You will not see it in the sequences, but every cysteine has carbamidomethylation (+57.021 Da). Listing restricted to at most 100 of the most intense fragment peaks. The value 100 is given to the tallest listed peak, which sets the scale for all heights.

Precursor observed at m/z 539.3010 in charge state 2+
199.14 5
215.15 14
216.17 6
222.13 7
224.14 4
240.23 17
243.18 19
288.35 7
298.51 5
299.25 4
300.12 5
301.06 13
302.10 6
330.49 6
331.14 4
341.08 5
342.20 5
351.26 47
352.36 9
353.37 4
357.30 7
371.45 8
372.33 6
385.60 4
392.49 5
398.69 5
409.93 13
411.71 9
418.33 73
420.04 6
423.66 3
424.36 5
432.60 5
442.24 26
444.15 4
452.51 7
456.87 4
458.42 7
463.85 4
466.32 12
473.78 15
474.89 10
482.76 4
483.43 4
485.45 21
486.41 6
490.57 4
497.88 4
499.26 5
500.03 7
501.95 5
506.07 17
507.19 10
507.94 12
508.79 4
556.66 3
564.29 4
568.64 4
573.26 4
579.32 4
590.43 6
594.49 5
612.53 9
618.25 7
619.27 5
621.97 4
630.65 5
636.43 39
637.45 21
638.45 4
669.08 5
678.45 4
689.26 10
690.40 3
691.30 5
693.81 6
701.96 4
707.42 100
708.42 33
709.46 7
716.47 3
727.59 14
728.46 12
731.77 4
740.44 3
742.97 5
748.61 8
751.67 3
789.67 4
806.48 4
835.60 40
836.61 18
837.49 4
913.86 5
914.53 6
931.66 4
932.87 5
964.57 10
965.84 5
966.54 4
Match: LEKAGLDGFK, probability 0.99
Modified residues: none
Precursor error: +0.8 ppm
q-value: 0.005
Measured neutral mass: 1076.587 Da
Residues the ladder does not order: G8-K10
Marked peaks:
  351.26 y(3)+
  466.32 y(4)+
  579.32 y(5)+
  636.43 y(6)+
  707.42 y(7)+
  835.60 y(8)+
  418.33 y(8)++
  964.57 y(9)+
  243.18 b(2)+
  442.24 b(4)+
  499.26 b(5)+
  612.53 b(6)+
  727.59 b(7)+
  473.78 y(9)-H2O++
  424.36 b(4)-H2O+
  594.49 b(6)-H2O+
  914.53 b(9)-NH3+
  215.15 a(2)+
  352.36 y(3)+ M+1
  637.45 y(6)+ M+1
  708.42 y(7)+ M+1
  836.61 y(8)+ M+1

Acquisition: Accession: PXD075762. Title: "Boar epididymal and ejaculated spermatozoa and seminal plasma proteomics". The sample was prepared from Sus scrofa domesticus. The sample: strain: Pietrain; material: ejaculated spermatozoa; health: mature fertile; fraction: gel band 18; extract: SDS extraction, SDS-PAGE in-gel tryptic digest. Proteins were subjected to digestion with trypsin. The measurements used LTQ Orbitrap Velos as the mass spectrometer and CID for fragmentation. Fragment m/z values are accurate only to about 0.5.